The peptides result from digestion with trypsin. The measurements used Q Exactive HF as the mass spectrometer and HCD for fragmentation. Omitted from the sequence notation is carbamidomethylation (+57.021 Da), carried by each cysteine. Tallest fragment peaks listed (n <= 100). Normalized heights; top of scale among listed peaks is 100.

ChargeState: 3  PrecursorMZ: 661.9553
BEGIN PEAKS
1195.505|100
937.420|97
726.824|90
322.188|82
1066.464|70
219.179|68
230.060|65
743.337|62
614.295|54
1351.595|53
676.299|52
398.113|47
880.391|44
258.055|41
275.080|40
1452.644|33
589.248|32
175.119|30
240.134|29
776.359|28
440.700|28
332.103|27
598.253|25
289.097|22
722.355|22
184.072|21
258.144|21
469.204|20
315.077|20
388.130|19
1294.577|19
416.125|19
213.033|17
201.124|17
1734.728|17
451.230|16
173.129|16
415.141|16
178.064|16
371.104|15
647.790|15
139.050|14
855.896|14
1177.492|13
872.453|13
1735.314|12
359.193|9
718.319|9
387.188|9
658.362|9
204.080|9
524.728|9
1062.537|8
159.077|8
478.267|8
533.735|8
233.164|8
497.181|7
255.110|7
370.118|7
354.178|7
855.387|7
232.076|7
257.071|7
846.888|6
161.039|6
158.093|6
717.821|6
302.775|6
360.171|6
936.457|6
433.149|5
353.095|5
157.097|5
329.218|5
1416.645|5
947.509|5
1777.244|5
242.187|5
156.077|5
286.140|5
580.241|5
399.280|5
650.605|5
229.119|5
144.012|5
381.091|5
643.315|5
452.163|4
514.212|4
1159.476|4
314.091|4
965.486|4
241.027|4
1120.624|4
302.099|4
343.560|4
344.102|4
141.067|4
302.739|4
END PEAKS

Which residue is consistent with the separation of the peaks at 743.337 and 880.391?
The observed gap, 137.054, agrees with the residue mass of histidine (H), 137.059.

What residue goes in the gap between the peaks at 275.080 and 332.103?
The separation is 57.023, consistent with glycine (G) at residue mass 57.021.

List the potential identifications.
{"CNGTVTGVEEGHEYEFR": 0.99}

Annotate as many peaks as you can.
141.067 int. GT-H2O, 157.097 int. GV, 158.093 y1-NH3, 159.077 int. GT, 173.129 int. TV-CO, 175.119 y1, 201.124 int. TV, 229.119 int. VE, 240.134 int. GTV-H2O, 257.071 b2-H2O, 258.055 b2-NH3, 258.144 int. GTV, 275.080 b2, 286.140 int. GVE, 314.091 b3-H2O, 315.077 b3-NH3, 322.188 y2, 332.103 b3, 359.193 int. GTVT, 387.188 int. TGVE, 415.141 b4-H2O, 416.125 b4-NH3, 433.149 b4, 440.700 y6(2+), 451.230 y3, 514.212 b5-H2O, 524.728 y8-H2O(2+), 533.735 y8(2+), 589.248 y9-H2O(2+), 598.253 y9(2+), 614.295 y4, 647.790 y10(2+), 676.299 y11(2+), 717.821 y12-H2O(2+), 718.319 y12-NH3(2+), 726.824 y12(2+), 743.337 y5, 776.359 y13(2+), 846.888 y15-NH3(2+), 855.387 y15(2+), 880.391 y6, 937.420 y7, 1066.464 y8, 1177.492 y9-H2O, 1195.505 y9, 1294.577 y10, 1351.595 y11, 1452.644 y12

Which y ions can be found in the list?
y1, y2, y3, y4, y5, y6, y7, y8, y9, y10, y11, y12, y13 and y15.

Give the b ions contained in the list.
b2, b3 and b4.

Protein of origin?
Bent, isoform F (bt, D1YSG0), residues 3751 to 3767.

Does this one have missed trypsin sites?
No site was missed.